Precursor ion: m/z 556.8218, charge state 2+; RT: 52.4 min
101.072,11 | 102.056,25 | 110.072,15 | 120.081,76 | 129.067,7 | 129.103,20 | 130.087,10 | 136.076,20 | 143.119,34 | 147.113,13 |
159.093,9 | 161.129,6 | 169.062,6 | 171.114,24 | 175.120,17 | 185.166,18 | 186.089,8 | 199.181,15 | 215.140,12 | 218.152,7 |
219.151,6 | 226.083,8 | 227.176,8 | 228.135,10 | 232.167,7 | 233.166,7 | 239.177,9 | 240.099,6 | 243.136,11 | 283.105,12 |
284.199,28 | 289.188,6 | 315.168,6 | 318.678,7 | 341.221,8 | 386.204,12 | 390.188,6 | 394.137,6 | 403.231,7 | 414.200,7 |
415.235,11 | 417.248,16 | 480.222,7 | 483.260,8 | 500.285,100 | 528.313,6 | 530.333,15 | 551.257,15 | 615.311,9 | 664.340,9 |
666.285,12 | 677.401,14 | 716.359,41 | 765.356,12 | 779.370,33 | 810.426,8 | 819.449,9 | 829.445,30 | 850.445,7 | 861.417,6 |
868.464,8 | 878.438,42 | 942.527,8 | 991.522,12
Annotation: E immonium at 102.056, a2 at 143.119, b2 at 171.114, y1 at 175.120, b3 at 284.199, y3-NH3 at 386.204, y3 at 403.231, y4-NH3 at 483.260, y4 at 500.285, y9++ at 528.313, y5 at 615.311, y6 at 716.359, y7 at 829.445, y8 at 942.527
Suggested sequence: GLLLTDPVER
Match confidence: 0.99
PTMs: none
Calculated monoisotopic mass: 1111.6237 Da
Share of listed intensity explained: 36%
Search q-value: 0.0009
Observed mass: 1111.629 Da
Order taken from the database: V8-E9

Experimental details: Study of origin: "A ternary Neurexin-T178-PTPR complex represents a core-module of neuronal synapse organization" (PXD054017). The study's record names Mus musculus and Rattus norvegicus. The digesting enzyme was trypsin. Fragmentation type: HCD.